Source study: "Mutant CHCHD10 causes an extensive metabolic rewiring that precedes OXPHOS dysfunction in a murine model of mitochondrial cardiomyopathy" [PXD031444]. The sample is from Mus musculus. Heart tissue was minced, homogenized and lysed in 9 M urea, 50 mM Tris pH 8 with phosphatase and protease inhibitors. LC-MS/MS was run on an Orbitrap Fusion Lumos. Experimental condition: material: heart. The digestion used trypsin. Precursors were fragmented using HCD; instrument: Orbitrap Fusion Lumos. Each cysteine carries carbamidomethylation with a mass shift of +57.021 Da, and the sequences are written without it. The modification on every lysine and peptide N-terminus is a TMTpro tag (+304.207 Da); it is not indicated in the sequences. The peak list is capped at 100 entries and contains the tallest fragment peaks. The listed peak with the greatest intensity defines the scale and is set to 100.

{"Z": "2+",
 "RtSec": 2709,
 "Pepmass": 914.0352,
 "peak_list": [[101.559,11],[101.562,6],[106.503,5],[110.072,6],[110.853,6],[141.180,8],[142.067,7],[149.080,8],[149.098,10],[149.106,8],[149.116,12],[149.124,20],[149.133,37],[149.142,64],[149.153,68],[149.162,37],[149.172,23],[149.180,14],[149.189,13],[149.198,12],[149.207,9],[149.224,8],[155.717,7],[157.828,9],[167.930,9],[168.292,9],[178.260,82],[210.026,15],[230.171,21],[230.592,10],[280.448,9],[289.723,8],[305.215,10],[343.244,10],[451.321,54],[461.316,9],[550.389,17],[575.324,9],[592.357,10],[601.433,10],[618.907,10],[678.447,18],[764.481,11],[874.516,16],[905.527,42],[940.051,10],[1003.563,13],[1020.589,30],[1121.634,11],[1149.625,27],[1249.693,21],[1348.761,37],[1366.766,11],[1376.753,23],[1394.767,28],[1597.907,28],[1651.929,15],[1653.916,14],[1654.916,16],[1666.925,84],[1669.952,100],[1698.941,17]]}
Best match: RMSLVEEGAVK - 99%
Mods: only the fixed ones
Monoisotopic mass: 1826.0581 Da
Precursor error: -1.2 ppm
Explained intensity: 26%
Bond coverage: 6 of 10
What each peak is:
451.321 y1
550.389 y2
678.447 y4
1366.766 y10
461.316 b1
592.357 b2
1020.589 b6
1149.625 b7
1376.753 b10
1348.761 y10-H2O
874.516 b5-NH3
1003.563 b6-NH3
1121.634 a7
905.527 precursor-NH3^2
305.215 intact tag